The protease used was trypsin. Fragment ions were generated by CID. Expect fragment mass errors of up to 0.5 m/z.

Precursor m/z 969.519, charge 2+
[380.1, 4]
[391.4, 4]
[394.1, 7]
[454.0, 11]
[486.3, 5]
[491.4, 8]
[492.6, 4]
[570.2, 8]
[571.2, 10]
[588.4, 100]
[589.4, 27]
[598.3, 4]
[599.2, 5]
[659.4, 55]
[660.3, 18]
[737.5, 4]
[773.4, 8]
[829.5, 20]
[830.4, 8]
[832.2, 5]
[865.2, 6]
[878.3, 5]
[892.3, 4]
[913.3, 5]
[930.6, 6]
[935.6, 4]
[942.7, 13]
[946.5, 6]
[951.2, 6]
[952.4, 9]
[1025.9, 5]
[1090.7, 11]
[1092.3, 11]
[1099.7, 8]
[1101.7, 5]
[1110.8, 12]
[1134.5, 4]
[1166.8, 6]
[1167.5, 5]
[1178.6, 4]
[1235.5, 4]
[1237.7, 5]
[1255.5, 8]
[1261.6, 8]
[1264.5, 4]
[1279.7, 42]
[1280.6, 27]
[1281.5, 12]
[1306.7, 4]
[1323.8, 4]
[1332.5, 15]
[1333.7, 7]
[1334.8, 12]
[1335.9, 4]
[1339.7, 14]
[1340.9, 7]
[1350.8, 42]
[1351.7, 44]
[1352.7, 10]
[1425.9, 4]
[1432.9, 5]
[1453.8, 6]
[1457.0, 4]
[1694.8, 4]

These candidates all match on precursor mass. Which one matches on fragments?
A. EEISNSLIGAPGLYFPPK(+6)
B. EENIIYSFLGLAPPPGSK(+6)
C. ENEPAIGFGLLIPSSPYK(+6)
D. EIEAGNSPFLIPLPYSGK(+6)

The peptide is EENIIYSFLGLAPPPGSK(+6) (B).

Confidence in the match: 99%
Annotation: 486.3 [b4] | 491.4 [y5] | 571.2 [a5 or y6-NH3] | 588.4 [y6] | 589.4 [y6 13C] | 599.2 [b5] | 659.4 [y7] | 660.3 [y7 13C] | 829.5 [y9] | 830.4 [y9 13C] | 942.7 [y10] | 1261.6 [b11-H2O] | 1279.7 [b11] | 1280.6 [b11 13C] | 1339.7 [y13] | 1340.9 [y13 13C] | 1350.8 [b12] | 1351.7 [b12 13C]